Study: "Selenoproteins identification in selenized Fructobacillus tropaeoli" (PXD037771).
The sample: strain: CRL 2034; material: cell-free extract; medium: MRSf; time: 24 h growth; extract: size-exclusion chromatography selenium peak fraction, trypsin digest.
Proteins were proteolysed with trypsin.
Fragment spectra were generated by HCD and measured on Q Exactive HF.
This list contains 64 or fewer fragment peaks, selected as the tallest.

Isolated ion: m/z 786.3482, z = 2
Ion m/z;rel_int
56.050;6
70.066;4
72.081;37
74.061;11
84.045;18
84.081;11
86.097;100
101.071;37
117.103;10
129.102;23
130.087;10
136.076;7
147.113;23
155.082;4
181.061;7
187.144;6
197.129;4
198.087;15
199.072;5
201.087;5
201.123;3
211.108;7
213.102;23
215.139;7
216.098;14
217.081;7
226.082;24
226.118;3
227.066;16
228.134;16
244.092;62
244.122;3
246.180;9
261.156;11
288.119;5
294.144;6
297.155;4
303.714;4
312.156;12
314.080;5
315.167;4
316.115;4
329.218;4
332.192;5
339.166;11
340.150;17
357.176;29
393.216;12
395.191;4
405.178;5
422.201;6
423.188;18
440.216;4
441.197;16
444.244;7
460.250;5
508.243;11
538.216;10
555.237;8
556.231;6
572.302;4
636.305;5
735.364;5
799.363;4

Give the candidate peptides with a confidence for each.
QDLTDAEYQDM(+15.99)VK
Match confidence: 0.99

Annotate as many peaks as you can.
immonium V = 72.081; immonium T = 74.061; immonium E-H2O = 84.045; immonium K-NH3 = 84.081; immonium L/I = 86.097; a(1) = 101.071; y(1)-H2O = 129.102; y(1)-NH3 = 130.087; immonium Y = 136.076; y(1) = 147.113; int. LT-CO = 187.144; int. LT-H2O = 197.129; int. TD-H2O = 199.072; int. AE = 201.087; int. LT = 215.139; a(2) = 216.098; int. TD = 217.081; b(2)-H2O = 226.082; b(2)-NH3 = 227.066; b(2) = 244.092; y(2) = 246.180; int. TDA = 288.119; int. DAE = 316.115; y(3)-CH4SO = 329.218; b(3)-H2O = 339.166; b(3)-NH3 = 340.150; b(3) = 357.176; y(3) = 393.216; b(4)-H2O = 440.216; b(4)-NH3 = 441.197; y(4)-CH4SO = 444.244; y(4) = 508.243; b(5)-H2O = 555.237; y(5)-CH4SO = 572.302; y(5) = 636.305; y(6)-CH4SO = 735.364; y(6) = 799.363

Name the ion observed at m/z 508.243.
That's y(4) at m/z 508.243, in other words the last 4 residues (DMVK), charge 1+.

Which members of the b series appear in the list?
b2 and b3.

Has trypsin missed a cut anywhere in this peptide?
No, none.